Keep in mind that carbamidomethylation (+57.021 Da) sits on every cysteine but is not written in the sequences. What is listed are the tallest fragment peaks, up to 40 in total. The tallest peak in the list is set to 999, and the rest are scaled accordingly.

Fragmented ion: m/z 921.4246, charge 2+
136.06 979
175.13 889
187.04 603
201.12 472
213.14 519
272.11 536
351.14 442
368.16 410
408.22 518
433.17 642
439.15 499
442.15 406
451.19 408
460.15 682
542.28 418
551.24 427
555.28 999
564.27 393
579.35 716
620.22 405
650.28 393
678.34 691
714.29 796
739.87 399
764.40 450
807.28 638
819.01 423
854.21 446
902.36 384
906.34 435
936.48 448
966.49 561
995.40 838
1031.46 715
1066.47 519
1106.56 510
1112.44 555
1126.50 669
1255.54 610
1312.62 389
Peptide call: EGYTFDVGASM(ox)IFGFGK (90%)
Mods: oxidation on M11
Formula: C85H120N18O26S
Calculated mass: 1840.8342 Da
Protein's organism: Trichodesmium erythraeum
Precursor neutral mass: 1840.835 Da
Residues the ladder does not order: E1-G2, Y3-T4, F5-A9, S10-I12, F15-K17
Labelled peaks:
136.06 979 Y immonium
175.13 889 ?
187.04 603 b2
201.12 472 ?
213.14 519 ?
272.11 536 ?
351.14 442 y3
368.16 410 ?
408.22 518 y4
433.17 642 b4-H2O
439.15 499 ?
442.15 406 ?
451.19 408 b4
460.15 682 ?
542.28 418 ?
551.24 427 ?
555.28 999 y5
564.27 393 ?
579.35 716 ?
620.22 405 ?
650.28 393 y6-H2O
678.34 691 ?
714.29 796 ?
739.87 399 ?
764.40 450 ?
807.28 638 ?
819.01 423 ?
854.21 446 ?
902.36 384 y8
906.34 435 ?
936.48 448 ?
966.49 561 ?
995.40 838 ?
1031.46 715 ?
1066.47 519 ?
1106.56 510 ?
1112.44 555 ?
1126.50 669 ?
1255.54 610 ?
1312.62 389 ?

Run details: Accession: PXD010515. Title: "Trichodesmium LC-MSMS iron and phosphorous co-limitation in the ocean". The sample originates from Trichodesmium erythraeum IMS101. Experimental condition: strain: IMS101. The protein sample was treated with trypsin for digestion. MS instrument: Orbitrap Fusion. Fragment tolerance: 0.5 m/z.